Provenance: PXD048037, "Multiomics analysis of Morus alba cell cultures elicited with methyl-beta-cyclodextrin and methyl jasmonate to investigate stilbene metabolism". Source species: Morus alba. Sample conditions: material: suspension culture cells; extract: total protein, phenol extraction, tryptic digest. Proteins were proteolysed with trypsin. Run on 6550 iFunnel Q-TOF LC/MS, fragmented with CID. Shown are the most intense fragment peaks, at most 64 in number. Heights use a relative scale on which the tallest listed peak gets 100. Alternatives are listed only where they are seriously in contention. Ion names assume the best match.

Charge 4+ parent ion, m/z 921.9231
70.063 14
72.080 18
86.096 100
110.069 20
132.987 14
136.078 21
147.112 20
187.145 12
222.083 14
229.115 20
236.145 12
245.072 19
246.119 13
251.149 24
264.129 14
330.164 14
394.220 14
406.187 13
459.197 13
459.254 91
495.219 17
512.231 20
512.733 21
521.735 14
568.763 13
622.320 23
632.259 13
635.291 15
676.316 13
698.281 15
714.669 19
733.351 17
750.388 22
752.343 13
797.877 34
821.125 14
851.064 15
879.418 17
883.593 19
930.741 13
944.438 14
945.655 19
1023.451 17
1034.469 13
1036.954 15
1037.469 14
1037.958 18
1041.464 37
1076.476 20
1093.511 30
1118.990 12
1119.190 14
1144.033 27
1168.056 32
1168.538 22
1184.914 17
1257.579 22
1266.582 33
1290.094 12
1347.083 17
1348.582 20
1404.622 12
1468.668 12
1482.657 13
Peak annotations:
86.10 imm. L/I
459.25 y(4)
1041.46 b(9)
797.88 b(14)-H2O++
1168.06 b(20)++
1093.51 y(18)++
1144.03 y(19)++
251.15 int. LH
622.32 y(5)
750.39 y(6)
1257.58 y(21)-NH3++
136.08 imm. Y
512.73 b(9)-H2O++ isotope
110.07 imm. H
147.11 y(1)
512.23 b(9)-H2O++
72.08 imm. V
733.35 y(6)-NH3
1347.08 b(23)++
495.22 int. DELH
879.42 y(7)
1023.45 b(9)-H2O
635.29 b(11)++
698.28 b(6)
1036.95 y(17)++
70.06 imm. P
330.16 int. TID
406.19 b(7)++
568.76 b(10)-H2O++
Candidates, best first:
  TALHDC(cam)LETIDETLDELHEVQDDLEQYPNTK (confidence 90%)
Modifications: carbamidomethylation on C6
Calculated monoisotopic mass: 3683.6785 Da
Precursor mass error: -4.1 ppm
Cleavages seen: 14 of 30
Protein: Pectinesterase (L484_017990, W9R269)
Stretches of unproven order: T1-C6, E8-T9, I10-D11, D15-V20, Q21-D23, P28-T30